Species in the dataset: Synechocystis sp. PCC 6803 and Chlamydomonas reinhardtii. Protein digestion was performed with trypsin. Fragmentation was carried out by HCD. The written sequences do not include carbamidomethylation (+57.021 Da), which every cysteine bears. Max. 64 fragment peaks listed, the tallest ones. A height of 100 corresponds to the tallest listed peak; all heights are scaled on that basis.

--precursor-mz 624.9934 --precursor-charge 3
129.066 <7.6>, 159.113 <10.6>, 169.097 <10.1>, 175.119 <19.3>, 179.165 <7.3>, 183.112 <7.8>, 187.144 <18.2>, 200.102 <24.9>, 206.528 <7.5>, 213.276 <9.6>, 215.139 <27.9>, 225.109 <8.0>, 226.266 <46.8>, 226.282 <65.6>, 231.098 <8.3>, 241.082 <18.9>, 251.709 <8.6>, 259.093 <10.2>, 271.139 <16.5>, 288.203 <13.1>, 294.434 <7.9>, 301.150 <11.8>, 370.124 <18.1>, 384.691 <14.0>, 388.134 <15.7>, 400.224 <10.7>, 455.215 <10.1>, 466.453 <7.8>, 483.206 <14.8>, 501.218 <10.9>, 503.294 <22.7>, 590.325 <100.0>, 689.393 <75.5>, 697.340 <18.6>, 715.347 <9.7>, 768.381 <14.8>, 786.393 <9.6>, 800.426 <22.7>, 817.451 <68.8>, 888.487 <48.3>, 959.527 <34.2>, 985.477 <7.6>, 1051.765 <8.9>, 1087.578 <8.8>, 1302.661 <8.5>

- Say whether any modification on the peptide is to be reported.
  None to report.

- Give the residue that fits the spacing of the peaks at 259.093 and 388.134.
  Observed 129.041, residue mass 129.043, matched to glutamate (E).

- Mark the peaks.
  - y1 +R, 175.119
- y2 +I, 288.203
- y4 +SQ, 503.294
- y5 +S, 590.325
- y6 +V, 689.393
- y7 +Q, 817.451
- y8 +A, 888.487
- y9 +A, 959.527
- y10 +Q, 1087.578
- b2 +EE, 259.093
- b3 +E, 388.134
- b4 +I, 501.218
- b6 +LT, 715.347
- b7 +A, 786.393
- b9 +QA, 985.477
- y7-NH3, 800.426
- y7-H2O^2, 400.224
- b2-H2O, 241.082
- b3-H2O, 370.124
- b4-H2O, 483.206
- b6-H2O, 697.340
- b7-H2O, 768.381
- a2, 231.098
- internal-LT-CO, 187.144
- internal-AQ, 200.102
- internal-LT, 215.139
- internal-AQA, 271.139
- internal-TAQ, 301.150

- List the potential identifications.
  EEEILTAQAAQVSSQIR
How sure: very strong
Close rivals: none